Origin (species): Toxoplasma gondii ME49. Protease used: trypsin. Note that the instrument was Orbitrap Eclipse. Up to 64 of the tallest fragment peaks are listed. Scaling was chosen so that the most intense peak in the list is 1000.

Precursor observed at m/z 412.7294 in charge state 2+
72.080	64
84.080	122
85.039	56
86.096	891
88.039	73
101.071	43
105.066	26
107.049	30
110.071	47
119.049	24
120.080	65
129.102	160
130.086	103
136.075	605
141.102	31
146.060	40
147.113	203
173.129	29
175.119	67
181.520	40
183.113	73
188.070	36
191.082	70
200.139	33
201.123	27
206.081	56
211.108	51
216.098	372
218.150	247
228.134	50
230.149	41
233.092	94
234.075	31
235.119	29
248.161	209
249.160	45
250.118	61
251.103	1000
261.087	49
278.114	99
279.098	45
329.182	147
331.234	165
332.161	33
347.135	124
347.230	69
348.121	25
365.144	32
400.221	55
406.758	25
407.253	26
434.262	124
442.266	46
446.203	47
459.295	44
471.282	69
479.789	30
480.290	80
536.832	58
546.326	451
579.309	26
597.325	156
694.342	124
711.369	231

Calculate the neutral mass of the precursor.
The value is 823.444 Da, the product of (m/z − 1.00728) and 2.

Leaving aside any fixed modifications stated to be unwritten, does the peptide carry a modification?
No reportable modification.

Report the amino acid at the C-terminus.
Lysine, K.

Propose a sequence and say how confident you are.
INYSVTK (very strong, 99%)

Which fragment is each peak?
imm V 72.080
imm K-17 84.080
imm L/I 86.096
y1-18 129.102
y1-17 130.086
imm Y 136.075
y1 147.113
a2 200.139
b2-17 211.108
b2 228.134
y2-18 230.149
y2 248.161
NYS-18 internal 347.135
y3 347.230
NYS internal 365.144
y4 434.262
y5-18 579.309
y5 597.325
y6-17 694.342
y6 711.369

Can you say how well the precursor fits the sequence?
The m/z calculates to 412.7293, so the error is +0.3 ppm.

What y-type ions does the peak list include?
y1, y2, y3, y4, y5 and y6.

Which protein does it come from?
RNA recognition motif-containing protein (TGME49_309800, A0A125YM05), residues 188 to 194.

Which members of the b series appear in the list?
b2.